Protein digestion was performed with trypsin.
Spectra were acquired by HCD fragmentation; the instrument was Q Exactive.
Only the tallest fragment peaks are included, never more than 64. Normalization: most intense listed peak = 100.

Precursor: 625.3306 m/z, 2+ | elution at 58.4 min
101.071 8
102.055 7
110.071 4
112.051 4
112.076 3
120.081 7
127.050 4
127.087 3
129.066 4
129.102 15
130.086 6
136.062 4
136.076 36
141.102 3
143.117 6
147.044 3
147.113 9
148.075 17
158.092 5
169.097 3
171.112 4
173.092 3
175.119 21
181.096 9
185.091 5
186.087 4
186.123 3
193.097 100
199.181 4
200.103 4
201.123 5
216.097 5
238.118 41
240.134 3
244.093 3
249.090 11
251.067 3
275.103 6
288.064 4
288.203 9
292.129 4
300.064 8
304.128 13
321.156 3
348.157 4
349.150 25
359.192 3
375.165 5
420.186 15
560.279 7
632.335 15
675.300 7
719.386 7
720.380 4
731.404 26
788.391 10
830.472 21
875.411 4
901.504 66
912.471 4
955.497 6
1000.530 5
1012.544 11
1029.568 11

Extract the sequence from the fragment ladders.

Precursor neutral mass is 1248.647 Da (m/z 625.3306, charge state 2+).

From a start of water plus a proton (19.018), the y ions read from the C-terminal end:
y1 175.119: +156.101 = R
y2 288.203: +113.084 = L/I
y(n) 632.335: +344.132 = a gap of unknown composition
y(n) 731.404: +99.069 = V
y(n) 830.472: +99.068 = V
y(n) 901.504: +71.032 = A
y(n) 1029.568: +128.064 = Q
The last y ion falls 220.09 short of MH+, which corresponds to Y with the terminal +57.02

The b ladder begins at 1.007 (a proton) and is read from the N-terminus:
b(n) 349.150: +348.143 = a gap of unknown composition
b(n) 420.186: +71.036 = A

These singly charged ions give only part of the sequence: (+57.02)-YQAVV<344.132>LR. Each L may be isoleucine.

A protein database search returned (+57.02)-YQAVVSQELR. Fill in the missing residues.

SQE weighs 344.133, for the gap of 344.132.
Its calculated mass is 1248.646 Da, and the precursor gives 1248.647.

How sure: strong
Identified fragments: 101.07 (Q immonium); 102.06 (E immonium); 136.08 (Y immonium); 143.12 (AV-CO internal); 158.09 (y1-NH3); 171.11 (AV internal); 175.12 (y1); 193.10 (a1); 200.10 (QA internal); 216.10 (SQ internal); 288.20 (y2); 321.16 (a2); 349.15 (b2); 420.19 (b3); 632.34 (y5); 731.40 (y6); 830.47 (y7); 901.50 (y8); 1012.54 (y9-NH3); 1029.57 (y9)